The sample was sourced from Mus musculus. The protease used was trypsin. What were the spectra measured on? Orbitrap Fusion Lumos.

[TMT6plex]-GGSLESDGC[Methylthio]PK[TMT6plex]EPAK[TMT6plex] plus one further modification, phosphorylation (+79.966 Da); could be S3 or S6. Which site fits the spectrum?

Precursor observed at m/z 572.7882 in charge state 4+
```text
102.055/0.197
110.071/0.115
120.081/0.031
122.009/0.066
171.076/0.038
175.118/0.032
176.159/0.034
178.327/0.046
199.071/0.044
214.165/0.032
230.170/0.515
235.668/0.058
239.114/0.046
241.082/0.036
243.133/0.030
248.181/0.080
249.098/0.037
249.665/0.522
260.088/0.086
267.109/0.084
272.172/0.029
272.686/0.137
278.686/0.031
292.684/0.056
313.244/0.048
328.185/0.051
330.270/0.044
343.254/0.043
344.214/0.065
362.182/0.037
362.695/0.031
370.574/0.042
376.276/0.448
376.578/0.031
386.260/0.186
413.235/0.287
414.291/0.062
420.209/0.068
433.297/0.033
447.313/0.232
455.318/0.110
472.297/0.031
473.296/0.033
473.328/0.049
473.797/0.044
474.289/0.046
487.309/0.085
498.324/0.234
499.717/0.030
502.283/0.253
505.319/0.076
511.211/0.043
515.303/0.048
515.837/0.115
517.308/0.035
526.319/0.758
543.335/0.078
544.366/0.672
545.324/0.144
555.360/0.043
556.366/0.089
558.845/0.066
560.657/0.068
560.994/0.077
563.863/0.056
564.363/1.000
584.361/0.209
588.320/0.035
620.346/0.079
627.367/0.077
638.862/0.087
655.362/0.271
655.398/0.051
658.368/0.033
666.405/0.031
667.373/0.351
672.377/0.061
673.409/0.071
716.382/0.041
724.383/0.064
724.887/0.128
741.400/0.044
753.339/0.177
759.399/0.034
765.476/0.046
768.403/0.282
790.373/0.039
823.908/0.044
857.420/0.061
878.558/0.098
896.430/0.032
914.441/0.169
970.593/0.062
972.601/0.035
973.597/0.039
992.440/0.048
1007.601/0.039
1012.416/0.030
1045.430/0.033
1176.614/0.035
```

The position is S3, as in [TMT6plex]-GGS[Phospho]LESDGC[Methylthio]PK[TMT6plex]EPAK[TMT6plex]. Putting the modification on S3 matches b3 at 511.211, b5 at 753.339 and y10^2 at 768.403; putting it on S6 does not.

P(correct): 99%
Fragment assignments:
- imm(E), 102.06
- tag ion, 230.17
- internal-LE, 243.13
- internal-SDG, 260.09
- y3^2, 272.69
- b2, 344.21
- y1, 376.28
- y6^3, 376.58
- b3-98, 413.24
- y2, 447.31
- internal-PK[TMT6plex], 455.32
- internal-K[TMT6plex]E, 487.31
- b3, 511.21
- y5^2, 515.84
- b4-98, 526.32
- y3, 544.37
- y6-18^2, 555.36
- y6^2, 564.36
- internal-PK[TMT6plex]E, 584.36
- y7^2, 638.86
- b5-98, 655.36
- y4-18, 655.40
- y8-18^2, 658.37
- y8^2, 667.37
- y4, 673.41
- y9^2, 724.89
- b5, 753.34
- y10-18^2, 759.40
- y10^2, 768.40
- b12-98^2, 823.91
- b7-98, 857.42
- b8-98, 914.44
- b8, 1012.42